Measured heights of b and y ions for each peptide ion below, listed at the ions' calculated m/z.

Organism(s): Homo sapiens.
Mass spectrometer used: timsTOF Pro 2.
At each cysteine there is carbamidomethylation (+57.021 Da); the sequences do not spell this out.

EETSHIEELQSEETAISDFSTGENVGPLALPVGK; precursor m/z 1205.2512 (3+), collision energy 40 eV
* 400.255	941 [y4]
* 513.340	620 [y5]
* 771.334	919 [b13++]
* 794.513	321 [y8]
* 826.358	999 [b7]
* 851.535	539 [y9]
* 913.918	873 [b16++]
* 950.603	562 [y10]
* 1014.948	103 [b18++]
* 1101.568	999 [y22++]
* 1193.689	850 [y12]
* 1196.543	666 [b10]
* 1250.710	425 [y13]
* 1515.689	678 [b28++]
* 1607.749	827 [b30++]

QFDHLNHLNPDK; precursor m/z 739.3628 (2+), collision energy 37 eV
* 262.140	999 [y2]
* 359.193	924 [y3]
* 473.235	616 [y4]
* 641.304	376 [b5]
* 723.378	428 [y6]
* 755.347	263 [b6]
* 837.421	451 [y7]
* 892.406	240 [b7]
* 950.505	278 [y8]
* 1005.490	473 [b8]
* 1119.533	68 [b9]

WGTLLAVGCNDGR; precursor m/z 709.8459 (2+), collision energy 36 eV
* 232.140	340 [y2]
* 244.108	557 [b2]
* 345.156	397 [b3]
* 458.240	282 [b4]
* 461.210	659 [y4]
* 571.324	999 [b5]
* 621.241	205 [y5]
* 642.361	628 [b6]
* 678.262	685 [y6]
* 741.429	211 [b7]
* 777.331	506 [y7]
* 848.368	429 [y8]
* 961.452	346 [y9]
* 1074.536	211 [y10]
* 1175.584	365 [y11]
* 1232.605	384 [y12]

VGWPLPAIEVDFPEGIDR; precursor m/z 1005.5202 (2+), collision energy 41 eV
* 343.176	536 [b3]
* 440.229	999 [b4]
* 553.313	268 [b5]
* 686.347	682 [y6]
* 721.403	231 [b7]
* 833.415	828 [y7]
* 834.487	524 [b8]
* 963.530	560 [b9]
* 1047.510	122 [y9]
* 1324.694	585 [b12]
* 1457.727	280 [y13]

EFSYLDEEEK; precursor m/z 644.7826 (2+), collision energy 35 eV
* 276.155	496 [y2]
* 277.118	544 [b2]
* 534.241	557 [y4]
* 649.268	619 [y5]
* 762.352	931 [y6]
* 925.415	646 [y7]
* 1012.447	999 [y8]
* 1013.410	326 [b8]